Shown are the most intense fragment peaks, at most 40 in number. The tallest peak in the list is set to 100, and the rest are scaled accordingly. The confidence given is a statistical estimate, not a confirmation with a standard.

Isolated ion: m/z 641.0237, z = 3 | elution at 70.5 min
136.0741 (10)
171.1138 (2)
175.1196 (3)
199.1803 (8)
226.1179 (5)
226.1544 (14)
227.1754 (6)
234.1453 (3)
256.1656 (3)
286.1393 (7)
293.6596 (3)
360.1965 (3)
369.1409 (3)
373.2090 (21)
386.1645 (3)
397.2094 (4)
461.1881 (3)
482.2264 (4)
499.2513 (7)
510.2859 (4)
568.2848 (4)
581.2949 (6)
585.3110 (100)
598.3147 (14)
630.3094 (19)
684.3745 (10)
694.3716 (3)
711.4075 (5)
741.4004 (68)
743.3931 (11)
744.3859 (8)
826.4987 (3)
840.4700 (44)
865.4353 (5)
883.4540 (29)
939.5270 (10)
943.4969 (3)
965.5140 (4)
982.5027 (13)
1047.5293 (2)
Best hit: QEQIVLGDVVVGVPQQGR
Assignment confidence: very high
Chemical formula: C83H141N25O27; Calculated mass: 1920.0429 Da; Mass error: +3.3 ppm; Intensity explained: 73%; Bond coverage: 12 of 17; Protein's organism: Sordaria macrospora; Measured neutral mass: 1920.049 Da
Peak labels:
m/z 171.11: int(LG)
m/z 175.12: y1
m/z 226.12: int(PQ)
m/z 256.17: int(VVG)
m/z 286.14: int(LGD)
m/z 360.20: y3
m/z 369.14: b3-NH3
m/z 386.16: b3
m/z 482.23: b4-NH3
m/z 499.25: b4
m/z 568.28: y5-NH3
m/z 581.29: b5-NH3
m/z 585.31: y5
m/z 598.31: b5
m/z 684.37: y6
m/z 694.37: b6-NH3
m/z 711.41: b6
m/z 741.40: y7
m/z 840.47: y8
m/z 865.44: b8-H2O
m/z 883.45: b8
m/z 939.53: y9
m/z 982.50: b9

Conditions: Sample from Sordaria macrospora. Recorded for this sample: strain: R19027 (wild type); genotype: wild type; genome: PRJNA391581; material: mycelium; time: 7 days; medium: BMM liquid medium; method: trypsin digestion, pH 8. The digesting enzyme was trypsin.